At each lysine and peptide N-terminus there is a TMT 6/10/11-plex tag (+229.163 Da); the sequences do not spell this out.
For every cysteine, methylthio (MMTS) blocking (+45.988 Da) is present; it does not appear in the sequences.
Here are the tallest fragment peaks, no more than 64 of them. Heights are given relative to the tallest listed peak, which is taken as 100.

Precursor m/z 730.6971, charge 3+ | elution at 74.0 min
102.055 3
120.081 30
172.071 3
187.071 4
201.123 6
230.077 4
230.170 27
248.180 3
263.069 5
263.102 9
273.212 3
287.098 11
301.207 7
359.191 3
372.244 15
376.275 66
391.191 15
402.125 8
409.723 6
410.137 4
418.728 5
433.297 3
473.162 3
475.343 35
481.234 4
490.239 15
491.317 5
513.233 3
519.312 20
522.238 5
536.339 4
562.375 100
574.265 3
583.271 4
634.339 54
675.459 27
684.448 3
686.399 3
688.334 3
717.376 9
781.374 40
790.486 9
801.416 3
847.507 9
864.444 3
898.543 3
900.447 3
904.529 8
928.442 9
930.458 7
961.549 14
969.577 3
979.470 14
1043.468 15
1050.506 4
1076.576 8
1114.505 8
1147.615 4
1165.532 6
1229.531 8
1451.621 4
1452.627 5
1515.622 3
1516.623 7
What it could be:
1. AAFDM(ox)FDADGGGDISVK (99%)
Modified residues: oxidation on M5
Elemental formula: C90[13C]8H150N20[15N]2O32S
Calculated monoisotopic mass: 2189.0716 Da
Precursor mass error: -1.0 ppm
Explained intensity: 84%
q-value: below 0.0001
Source protein: Troponin C, skeletal muscle (Tnnc2, P20801)
Location: 22-38
Protein's organism: Mus musculus
Precursor neutral mass: 2189.069 Da
Peak annotations: 120.081 -> Imm-F | 172.071 -> GGG internal | 187.071 -> DA internal | 201.123 -> IS internal | 230.077 -> DGG internal | 230.170 -> cleaved tag | 263.069 -> DM(ox) internal | 263.102 -> FD internal | 273.212 -> a1 | 287.098 -> DGGG internal | 301.207 -> b1 | 372.244 -> b2 | 376.275 -> y1 | 410.137 -> FDM(ox) internal | 475.343 -> y2 | 491.317 -> a3 | 519.312 -> b3 | 562.375 -> y3 | 634.339 -> b4 | 675.459 -> y4 | 717.376 -> b5-CH4SO | 781.374 -> b5 | 790.486 -> y5 | 847.507 -> y6 | 864.444 -> b6-CH4SO | 900.447 -> a6 | 904.529 -> y7 | 928.442 -> b6 | 961.549 -> y8 | 979.470 -> b7-CH4SO | 1043.468 -> b7 | 1050.506 -> b8-CH4SO | 1076.576 -> y9 | 1114.505 -> b8 | 1147.615 -> y10 | 1165.532 -> b9-CH4SO | 1229.531 -> b9 | 1451.621 -> b13-CH4SO | 1452.627 -> b13-CH4SO M+1 | 1515.622 -> b13

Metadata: Species of origin: Mus musculus. Conditions of this sample: strain: C57BL/6J; material: quadriceps muscle; extract: TiO2 phosphopeptide enrichment (acetyl-lysine flow-through); sex: female; mixed groups: young, aged, aged + Corylin, pooled reference. Peptides were generated by digestion with trypsin. Instrument = Orbitrap Fusion Lumos.